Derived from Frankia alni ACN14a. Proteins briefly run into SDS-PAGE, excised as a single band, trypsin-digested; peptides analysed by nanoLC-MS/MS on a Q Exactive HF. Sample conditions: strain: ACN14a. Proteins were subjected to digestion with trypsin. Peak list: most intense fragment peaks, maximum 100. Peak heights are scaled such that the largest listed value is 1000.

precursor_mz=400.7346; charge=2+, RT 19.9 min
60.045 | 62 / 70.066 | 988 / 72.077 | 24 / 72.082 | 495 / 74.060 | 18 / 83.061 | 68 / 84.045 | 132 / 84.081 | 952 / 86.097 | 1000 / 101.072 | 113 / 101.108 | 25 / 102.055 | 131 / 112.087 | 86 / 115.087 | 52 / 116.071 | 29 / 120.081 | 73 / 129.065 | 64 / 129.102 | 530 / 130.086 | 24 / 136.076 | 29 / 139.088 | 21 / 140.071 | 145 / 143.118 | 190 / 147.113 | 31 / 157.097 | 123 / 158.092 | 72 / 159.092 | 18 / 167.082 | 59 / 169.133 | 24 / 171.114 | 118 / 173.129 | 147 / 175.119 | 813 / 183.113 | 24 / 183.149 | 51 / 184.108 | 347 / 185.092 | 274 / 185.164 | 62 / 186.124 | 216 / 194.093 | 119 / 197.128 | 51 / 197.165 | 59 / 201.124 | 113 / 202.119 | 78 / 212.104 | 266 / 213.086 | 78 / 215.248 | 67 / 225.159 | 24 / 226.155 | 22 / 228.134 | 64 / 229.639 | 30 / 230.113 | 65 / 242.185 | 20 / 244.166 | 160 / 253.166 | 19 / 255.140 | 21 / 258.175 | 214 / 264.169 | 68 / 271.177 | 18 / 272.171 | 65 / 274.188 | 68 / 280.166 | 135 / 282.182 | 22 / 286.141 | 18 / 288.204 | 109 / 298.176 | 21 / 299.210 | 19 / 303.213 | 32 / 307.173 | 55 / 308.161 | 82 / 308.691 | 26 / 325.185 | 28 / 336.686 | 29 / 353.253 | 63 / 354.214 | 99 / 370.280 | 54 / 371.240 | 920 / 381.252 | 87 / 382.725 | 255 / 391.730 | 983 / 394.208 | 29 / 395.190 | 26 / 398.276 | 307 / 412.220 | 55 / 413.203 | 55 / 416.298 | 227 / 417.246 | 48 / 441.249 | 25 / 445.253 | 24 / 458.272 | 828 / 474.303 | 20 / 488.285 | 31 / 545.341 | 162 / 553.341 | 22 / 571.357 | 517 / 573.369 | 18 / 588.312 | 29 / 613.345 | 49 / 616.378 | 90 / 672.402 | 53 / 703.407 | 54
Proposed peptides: {"QTLSPVR": "99%"}
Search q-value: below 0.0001
Protein: 2-oxoglutarate dehydrogenase, E1 component (SucA) (sucA, Q0RD67)
Organism: Frankia alni
Measured neutral mass: 799.455 Da
Order not fixed by the main ion series: none
Fragment ions:
86.097,L/I immonium
70.066,P immonium
391.730,precursor-H2O++
371.240,y3
458.272,y4
175.119,y1
571.357,y5
72.082,V immonium
185.092,SP internal
212.104,b2-H2O
173.129,LS-CO internal
280.166,LSP-H2O internal
84.045,Q-NH3 immonium
157.097,SP-CO internal
201.124,LS internal
101.072,a1
354.214,y3-NH3
112.087,R-NH3 immonium
202.119,a2
213.086,b2-NH3
158.092,y1-NH3
274.188,y2
230.113,b2
60.045,S immonium
167.082,SP-H2O internal
412.220,b4-H2O
413.203,b4-NH3
672.402,y6
197.128,PV internal
229.639,y4++
325.185,b3-H2O
441.249,y4-NH3
169.133,PV-CO internal
183.113,LS-H2O internal
553.341,y5-H2O
298.176,LSP internal
74.060,T immonium
Likely interfering peptide: KLGVPSAEIRK, charge 3, m/z 399.92; its peaks: y1 147.113, b2 242.185, b3 299.210, y2 303.213, b4 398.276, y3 416.298, y4 545.341, y5 616.378, y6 703.407